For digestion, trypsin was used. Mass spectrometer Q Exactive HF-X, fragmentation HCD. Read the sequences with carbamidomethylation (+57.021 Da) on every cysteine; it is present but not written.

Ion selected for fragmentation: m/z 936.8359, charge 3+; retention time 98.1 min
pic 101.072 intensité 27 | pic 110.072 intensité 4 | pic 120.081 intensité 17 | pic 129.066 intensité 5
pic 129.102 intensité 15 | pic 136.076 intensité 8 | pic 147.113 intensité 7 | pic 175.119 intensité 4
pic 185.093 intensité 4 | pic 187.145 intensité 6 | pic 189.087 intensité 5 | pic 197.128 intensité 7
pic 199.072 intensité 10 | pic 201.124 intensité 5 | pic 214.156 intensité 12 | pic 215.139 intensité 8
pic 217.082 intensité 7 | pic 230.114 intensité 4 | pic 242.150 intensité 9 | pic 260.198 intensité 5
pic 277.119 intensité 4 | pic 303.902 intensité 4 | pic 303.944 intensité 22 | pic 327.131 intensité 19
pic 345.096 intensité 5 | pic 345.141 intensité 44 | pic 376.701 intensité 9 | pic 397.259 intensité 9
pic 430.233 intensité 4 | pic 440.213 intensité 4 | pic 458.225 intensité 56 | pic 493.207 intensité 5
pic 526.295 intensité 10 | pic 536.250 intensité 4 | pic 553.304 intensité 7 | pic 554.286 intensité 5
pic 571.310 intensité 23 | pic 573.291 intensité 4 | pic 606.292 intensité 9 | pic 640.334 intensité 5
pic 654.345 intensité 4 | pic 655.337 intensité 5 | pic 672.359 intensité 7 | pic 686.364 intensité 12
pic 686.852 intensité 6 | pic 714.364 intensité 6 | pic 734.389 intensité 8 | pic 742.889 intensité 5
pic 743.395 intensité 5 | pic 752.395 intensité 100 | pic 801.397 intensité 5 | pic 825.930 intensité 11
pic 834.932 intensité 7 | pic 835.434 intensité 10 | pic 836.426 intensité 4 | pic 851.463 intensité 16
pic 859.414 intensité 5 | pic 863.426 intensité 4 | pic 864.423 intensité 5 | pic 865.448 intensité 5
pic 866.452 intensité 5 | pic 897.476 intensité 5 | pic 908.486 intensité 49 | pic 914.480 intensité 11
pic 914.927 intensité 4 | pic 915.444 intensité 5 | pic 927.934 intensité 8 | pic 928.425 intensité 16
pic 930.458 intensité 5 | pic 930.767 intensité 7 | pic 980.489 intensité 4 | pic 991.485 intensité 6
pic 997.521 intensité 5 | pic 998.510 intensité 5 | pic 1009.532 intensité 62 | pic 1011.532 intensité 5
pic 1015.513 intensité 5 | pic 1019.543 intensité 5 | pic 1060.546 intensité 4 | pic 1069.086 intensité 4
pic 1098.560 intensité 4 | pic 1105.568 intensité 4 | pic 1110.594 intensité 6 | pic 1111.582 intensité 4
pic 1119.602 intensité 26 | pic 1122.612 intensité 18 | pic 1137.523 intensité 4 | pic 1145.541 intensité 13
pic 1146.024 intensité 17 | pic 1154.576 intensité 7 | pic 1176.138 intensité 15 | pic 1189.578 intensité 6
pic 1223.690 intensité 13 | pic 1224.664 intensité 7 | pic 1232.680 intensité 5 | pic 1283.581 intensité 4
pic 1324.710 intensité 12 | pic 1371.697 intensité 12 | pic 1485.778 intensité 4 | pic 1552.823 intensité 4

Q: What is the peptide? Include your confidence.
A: DTQLITVDEKLDITTLTGVPEEHIK
Confidence: secure

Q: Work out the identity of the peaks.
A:
101.072: immonium Q
110.072: immonium H
129.102: y1-H2O
147.113: y1
187.145: int. IT-CO
189.087: a2
197.128: int. VP
199.072: b2-H2O
201.124: int. TV
214.156: int. QL-CO
215.139: int. IT
217.082: b2
230.114: int. TQ
242.150: int. QL
260.198: y2
327.131: b3-H2O
345.141: b3
376.701: y6++
397.259: y3
430.233: a4
440.213: b4-H2O
458.225: b4
493.207: int. PEEH
526.295: y4
553.304: b5-H2O
554.286: b5-NH3
571.310: b5
606.292: int. PEEHI
654.345: b6-H2O
655.337: y5
672.359: b6
686.364: b12++
734.389: y6-H2O
742.889: b13++
743.395: b13++ isotope
752.395: y6
834.932: b15-H2O++
835.434: b15-NH3++
851.463: y7
908.486: y8
1009.532: y9
1019.543: y18++
1060.546: y19-NH3++
1069.086: y19++
1110.594: y20-H2O++
1119.602: y20++
1122.612: y10
1176.138: y21++
1223.690: y22-H2O++
1232.680: y22++
1324.710: y12
1371.697: b12
1552.823: y14

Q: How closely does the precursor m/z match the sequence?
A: The computed m/z is 936.8341; the error is therefore +1.9 ppm.